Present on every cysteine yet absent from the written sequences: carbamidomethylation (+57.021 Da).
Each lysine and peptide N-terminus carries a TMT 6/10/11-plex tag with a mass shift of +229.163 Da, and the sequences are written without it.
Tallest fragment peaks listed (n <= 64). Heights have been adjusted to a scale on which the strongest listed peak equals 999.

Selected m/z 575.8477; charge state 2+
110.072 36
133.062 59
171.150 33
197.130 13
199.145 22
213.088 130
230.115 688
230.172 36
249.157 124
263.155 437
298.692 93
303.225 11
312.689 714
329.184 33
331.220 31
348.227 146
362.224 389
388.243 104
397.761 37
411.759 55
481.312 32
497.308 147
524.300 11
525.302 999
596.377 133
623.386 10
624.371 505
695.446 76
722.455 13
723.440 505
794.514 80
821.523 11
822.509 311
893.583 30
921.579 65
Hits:
- TGHVVVVPN, probability 99%
Precursor mass error: +8.6 ppm
Explained intensity: 85%
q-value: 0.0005
Organism: Desulfitobacterium hafniense
Observed mass: 1149.681 Da
Cleavage: one end was not made by the enzyme
Peak identities:
  110.072 H immonium
  133.062 y1
  171.150 VV-CO internal
  197.130 VP internal
  199.145 VV internal
  213.088 y2-NH3
  230.115 y2
  230.172 intact tag
  303.225 a1
  312.689 b4²⁺
  329.184 y3
  331.220 b1
  362.224 b5²⁺
  388.243 b2
  411.759 b6²⁺
  497.308 a3
  525.302 b3
  596.377 a4
  624.371 b4
  695.446 a5
  723.440 b5
  794.514 a6
  822.509 b6
  893.583 a7
  921.579 b7

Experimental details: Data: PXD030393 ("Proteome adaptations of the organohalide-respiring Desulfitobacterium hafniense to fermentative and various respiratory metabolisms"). Derived from Desulfitobacterium hafniense DCB-2. Digested with trypsin. Instrument = Orbitrap Fusion Lumos; fragmentation = HCD.